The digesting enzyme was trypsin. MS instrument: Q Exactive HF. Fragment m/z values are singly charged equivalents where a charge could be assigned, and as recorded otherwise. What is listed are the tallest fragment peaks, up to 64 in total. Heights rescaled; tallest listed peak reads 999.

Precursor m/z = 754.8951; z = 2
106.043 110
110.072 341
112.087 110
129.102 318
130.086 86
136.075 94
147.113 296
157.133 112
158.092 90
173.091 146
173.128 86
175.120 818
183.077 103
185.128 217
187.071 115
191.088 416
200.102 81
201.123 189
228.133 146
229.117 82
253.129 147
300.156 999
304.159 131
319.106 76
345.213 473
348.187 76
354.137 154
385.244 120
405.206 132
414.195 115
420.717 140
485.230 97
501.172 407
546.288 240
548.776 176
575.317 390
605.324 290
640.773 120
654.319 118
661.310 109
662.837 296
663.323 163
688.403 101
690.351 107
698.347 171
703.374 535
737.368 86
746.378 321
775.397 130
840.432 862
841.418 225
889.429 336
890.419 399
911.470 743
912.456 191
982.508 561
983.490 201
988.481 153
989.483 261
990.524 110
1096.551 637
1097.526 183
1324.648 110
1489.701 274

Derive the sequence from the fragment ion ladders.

For precursor m/z 754.8951 and charge 2+: neutral mass 1507.776 Da.

Series: y; read from: C-terminus; start: water plus a proton (19.018):
y1 175.120: +156.102 = R
y2 304.159: +129.039 = E
y3 405.206: +101.047 = T
y5 575.317: +170.111 = a gap, perhaps A + V, or G + L/I
y6 703.374: +128.057 = Q
y7 840.432: +137.058 = H
y8 911.470: +71.038 = A
y9 982.508: +71.038 = A
y10 1096.551: +114.043 = N
y12 1324.648: +228.097 = a gap, perhaps D + L/I, or E + V, or M + P, or N + N
Step from the last y ion to MH+: 184.13 = a gap, perhaps A + L/I

Here is the b series, read from the N-terminus and starting from a proton (1.007):
b2 185.128: +184.121 = a gap, perhaps A + L/I
b3 300.156: +115.028 = D

Across the two ladders, b 300.156 to the complement of y 1096.551: 113.08 = L/I

Combined: [184.121 Da]DLNAAHQ[170.111 Da]TER. These steps give only the mass of each gap. Leu and Ile weigh the same, so both are written L.

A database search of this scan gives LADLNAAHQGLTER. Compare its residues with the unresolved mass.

Gap 184.121 -> LA (184.121)
Gap 170.111 -> GL (170.106)
Its calculated mass is 1507.774 Da, and the precursor gives 1507.776.

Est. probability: 99%
Peak identities: y1 (175.120); y2 (304.159); y3 (405.206); y5 (575.317); y6 (703.374); y7 (840.432); y7(2+) (420.717); y8 (911.470); y9 (982.508); y10 (1096.551); y10(2+) (548.776); y11(2+) (605.324); y12 (1324.648); y12(2+) (662.837); y13(2+) (698.347); b2 (185.128); b3 (300.156); y1-NH3 (158.092); y12-NH3(2+) (654.319); a2 (157.133); precursor-NH3(2+) (746.378); int AD (187.071); int DL-CO (201.123); int LN (228.133); int DL (229.117); int ADLN (414.195); immonium H (110.072); immonium R-NH3 (112.087)